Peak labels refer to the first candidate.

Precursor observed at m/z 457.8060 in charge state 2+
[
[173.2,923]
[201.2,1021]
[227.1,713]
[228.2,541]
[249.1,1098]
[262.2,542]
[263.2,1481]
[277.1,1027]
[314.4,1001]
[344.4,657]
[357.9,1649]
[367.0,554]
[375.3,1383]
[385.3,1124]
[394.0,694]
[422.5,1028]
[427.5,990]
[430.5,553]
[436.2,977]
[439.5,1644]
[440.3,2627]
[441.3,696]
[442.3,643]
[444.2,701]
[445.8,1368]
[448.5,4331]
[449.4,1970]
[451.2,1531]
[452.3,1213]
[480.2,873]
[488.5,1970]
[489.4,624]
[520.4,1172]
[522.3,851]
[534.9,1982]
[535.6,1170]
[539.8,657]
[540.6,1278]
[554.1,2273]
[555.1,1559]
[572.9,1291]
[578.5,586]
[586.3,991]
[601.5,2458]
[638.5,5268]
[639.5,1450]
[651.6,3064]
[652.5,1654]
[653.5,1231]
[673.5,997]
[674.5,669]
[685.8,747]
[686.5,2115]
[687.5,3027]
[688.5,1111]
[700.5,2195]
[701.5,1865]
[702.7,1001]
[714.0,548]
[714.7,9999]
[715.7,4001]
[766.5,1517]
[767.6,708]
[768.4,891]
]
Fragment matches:
* 714.7 = y6
* 448.5 = precursor-H2O 2+
* 715.7 = y6 13C
* 601.5 = y5
* 488.5 = y4
* 375.3 = y3
* 540.6 = b5
* 201.2 = b2
* 314.4 = b3
* 427.5 = b4
* 173.2 = a2
* 489.4 = y4 13C
* 262.2 = y2
Possible peptides:
1. TVILLISR | good, 90%
Modifications: none; Chemical formula: C42H79N11O11; Monoisotopic mass: 913.5961 Da; Error: +1.5 ppm; Matched intensity: 31%; Backbone bonds with an ion: 5 of 7; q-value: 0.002; Precursor neutral mass: 913.597 Da; Residues the ladder does not order: T1-V2, S7-R8

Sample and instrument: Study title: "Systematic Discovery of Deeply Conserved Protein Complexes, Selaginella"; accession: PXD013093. Source organism: Selaginella moellendorffii. Co-fractionation mass spectrometry of a native protein extract from the spike moss Selaginella moellendorffii to discover conserved protein complexes. One extract from green tissue was separated by size exclusion chromatography and by a triple-column ion exchange series, and each fraction was analysed by LC-MS/MS. Experimental condition: run type: fraction series; material: green tissue; extract: native protein extract, size exclusion chromatography; fraction: SEC fraction 05. Enzymatic digestion was performed using trypsin. Note that the instrument was Orbitrap Fusion Lumos. Low-resolution MS/MS; allow 0.5 m/z on fragment masses.